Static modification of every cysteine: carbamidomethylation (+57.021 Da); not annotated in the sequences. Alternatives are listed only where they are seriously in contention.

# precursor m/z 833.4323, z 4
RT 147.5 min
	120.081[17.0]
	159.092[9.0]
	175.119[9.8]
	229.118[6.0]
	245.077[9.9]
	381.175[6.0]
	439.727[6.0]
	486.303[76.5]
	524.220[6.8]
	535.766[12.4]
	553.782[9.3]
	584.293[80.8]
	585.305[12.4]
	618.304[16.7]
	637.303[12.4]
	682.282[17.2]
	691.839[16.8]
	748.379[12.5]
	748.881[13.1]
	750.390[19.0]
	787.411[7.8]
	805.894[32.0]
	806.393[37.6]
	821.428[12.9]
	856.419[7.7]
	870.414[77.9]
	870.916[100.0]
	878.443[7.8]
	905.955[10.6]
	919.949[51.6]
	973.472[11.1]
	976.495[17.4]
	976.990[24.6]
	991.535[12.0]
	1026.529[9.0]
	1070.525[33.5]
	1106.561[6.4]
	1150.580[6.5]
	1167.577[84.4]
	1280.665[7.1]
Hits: {"DRHDLIAGIDEFLDEVIVLPPGEWDPTIR": "confident"}
Modifications: none | Elemental formula: C151H232N38O47 | Monoisotopic mass: 3329.6932 Da | Error: +2.1 ppm | Matched intensity: 95% | Cleavages seen: 21 of 28 | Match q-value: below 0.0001 | Measured neutral mass: 3329.700 Da | Residues whose order the peaks leave open: D1-D4, G22-E23, W24-D25, P26-I28
Assigned peaks: {"175.119": "y1", "486.303": "y4", "787.411": "y6", "973.472": "y8", "1070.525": "y9", "535.766": "y9(2+)", "1167.577": "y10", "584.293": "y10(2+)", "1280.665": "y11", "524.220": "b4", "637.303": "b5", "750.390": "b6", "821.428": "b7", "878.443": "b8", "439.727": "b8(2+)", "991.535": "b9", "1106.561": "b10", "553.782": "b10(2+)", "618.304": "b11(2+)", "691.839": "b12(2+)", "748.379": "b13(2+)", "805.894": "b14(2+)", "870.414": "b15(2+)", "919.949": "b16(2+)", "976.495": "b17(2+)", "229.118": "int(DL)", "245.077": "int(DE)", "381.175": "int(PPGE)", "682.282": "int(PPGEWD)", "120.081": "Imm-F", "159.092": "Imm-W", "748.881": "b13(2+)+i", "806.393": "b14(2+)+i", "870.916": "b15(2+)+i", "976.990": "b17(2+)+i"}

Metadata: Sampled organism(s): Mus musculus. Experimental condition: genotype: wild type; material: kidney; extract: integral membrane fraction (carbonate-extracted); time: adult. Digestion enzyme: trypsin.